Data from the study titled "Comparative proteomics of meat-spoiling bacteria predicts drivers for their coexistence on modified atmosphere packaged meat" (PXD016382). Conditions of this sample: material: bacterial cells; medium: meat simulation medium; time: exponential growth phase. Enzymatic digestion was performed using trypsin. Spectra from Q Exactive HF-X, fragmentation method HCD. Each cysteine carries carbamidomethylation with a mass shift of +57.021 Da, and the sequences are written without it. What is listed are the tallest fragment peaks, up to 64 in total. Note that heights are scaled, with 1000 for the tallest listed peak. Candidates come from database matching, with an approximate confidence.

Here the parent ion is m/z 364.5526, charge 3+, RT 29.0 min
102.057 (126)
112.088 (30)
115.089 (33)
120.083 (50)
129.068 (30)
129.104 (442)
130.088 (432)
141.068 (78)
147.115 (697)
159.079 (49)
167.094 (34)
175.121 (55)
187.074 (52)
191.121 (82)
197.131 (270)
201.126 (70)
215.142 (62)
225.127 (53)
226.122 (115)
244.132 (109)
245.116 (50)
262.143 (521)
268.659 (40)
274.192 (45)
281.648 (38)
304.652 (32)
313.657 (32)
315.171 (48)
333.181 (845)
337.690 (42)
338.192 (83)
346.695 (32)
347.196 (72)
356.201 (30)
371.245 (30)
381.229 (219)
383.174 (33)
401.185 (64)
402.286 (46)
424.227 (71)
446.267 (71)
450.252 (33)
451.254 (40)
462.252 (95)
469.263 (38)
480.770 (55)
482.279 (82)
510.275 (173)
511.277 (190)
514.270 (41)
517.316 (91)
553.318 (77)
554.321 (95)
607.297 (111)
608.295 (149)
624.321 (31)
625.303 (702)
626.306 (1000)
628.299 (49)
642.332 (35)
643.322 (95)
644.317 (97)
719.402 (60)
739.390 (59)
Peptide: RFGTIDKVR
Probability correct: 90%
Modifications: none
Chemical formula: C48H82N16O13
Precursor mass error: +10.3 ppm
Intensity explained: 5%
Backbone bonds with an ion: 5 of 8
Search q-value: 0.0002
Neutral mass: 1090.636 Da
Order taken from the database: R1-T4
Annotated peaks: 175.121 (y1+), 274.192 (y2+), 402.286 (y3+), 517.316 (y4+), 462.252 (b4+), 112.088 (Imm-R-NH3), 120.083 (Imm-F)